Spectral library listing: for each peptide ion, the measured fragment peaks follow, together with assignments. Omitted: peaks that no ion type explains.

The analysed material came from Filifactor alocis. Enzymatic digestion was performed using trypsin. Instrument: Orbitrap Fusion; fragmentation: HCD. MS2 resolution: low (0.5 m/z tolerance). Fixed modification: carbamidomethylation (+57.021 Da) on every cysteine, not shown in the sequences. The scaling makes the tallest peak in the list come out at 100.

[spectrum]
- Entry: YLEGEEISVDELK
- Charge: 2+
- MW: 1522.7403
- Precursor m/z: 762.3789
# Ion m/z	I(rel)	assignment
147.0	3	y1
243.2	8	y2-NH3
249.1	100	a2
277.0	40	b2
388.2	3	b3-H2O
389.2	5	y3
406.2	7	b3
407.1	2	b3 isotope
445.1	5	b4-H2O
504.2	11	y4
603.3	7	y5
604.3	2	y5 isotope
672.3	3	y6-H2O
690.3	35	y6
691.3	17	y6 isotope
721.3	3	b6
803.4	21	y7
804.3	10	y7 isotope
914.4	6	y8-H2O
932.5	20	y8
933.4	9	y8 isotope
1043.4	3	y9-H2O
1061.5	9	y9
1062.4	6	y9 isotope
1118.4	45	y10
1119.4	36	y10 isotope
1229.5	14	y11-H2O
1230.4	9	y11-H2O isotope
1247.5	49	y11
1248.5	44	y11 isotope
How sure: near certain

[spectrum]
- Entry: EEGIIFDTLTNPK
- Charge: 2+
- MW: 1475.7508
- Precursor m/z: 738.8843
# Ion m/z	I(rel)	assignment
147.0	7	y1
227.1	17	y2-NH3
231.0	9	a2
241.0	19	b2-H2O
244.1	16	y2
259.0	14	b2
298.0	24	b3-H2O
316.1	35	b3
358.1	9	y3
401.1	24	a4
411.2	36	b4-H2O
412.2	6	b4-H2O isotope
429.1	22	b4
459.2	17	y4
460.0	5	y4 isotope
524.1	8	b5-H2O
542.3	13	b5
572.1	10	y5 or y10-H2O^2+
673.3	25	y6
770.4	4	y7-H2O
788.3	51	y7
789.3	18	y7 isotope
918.4	5	y8-NH3
935.4	100	y8
936.4	47	y8 isotope
1030.5	5	y9-H2O
1048.5	81	y9
1049.4	37	y9 isotope
1161.6	5	y10
1218.6	11	y11
1219.7	10	y11 isotope
How sure: near certain

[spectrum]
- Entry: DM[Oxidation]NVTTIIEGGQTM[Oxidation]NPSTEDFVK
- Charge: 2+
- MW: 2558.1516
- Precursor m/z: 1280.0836
# Ion m/z	I(rel)	assignment
246.3	17	y2
263.1	41	b2
349.1	18	a3
359.1	29	b3-H2O
377.1	25	b3
448.1	46	a4
476.0	55	b4
477.2	17	b4 isotope
508.2	27	y4
577.1	16	b5
637.2	17	y5
660.3	31	b6-H2O
678.2	23	b6
791.3	35	b7
792.2	21	b7 isotope
922.4	100	y8
923.3	32	y8 isotope
1257.5	39	b12-H2O
1469.6	22	y13
1526.6	31	y14
1768.8	31	y16
How sure: near certain

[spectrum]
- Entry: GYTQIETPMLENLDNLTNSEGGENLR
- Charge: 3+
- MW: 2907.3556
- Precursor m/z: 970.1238
# Ion m/z	I(rel)	assignment
175.0	39	y1
288.3	16	y2
322.3	37	b3
402.2	42	y3
432.1	14	b4-H2O
450.1	34	b4
588.3	16	y5
645.4	78	y6
774.4	77	y7
775.3	42	y7 isotope
861.4	99	y8
862.6	39	y8 isotope
975.5	82	y9
976.5	30	y9 isotope
1009.9	15	y18^2+
1058.8	68	y19^2+
1076.4	100	y10
1077.4	19	y10 isotope
1116.6	14	b10-H2O
1173.7	19	y21^2+
1189.5	21	y11 or b22^2+
1294.5	17	y23^2+
1303.6	22	y12
1418.5	25	y13
How sure: near certain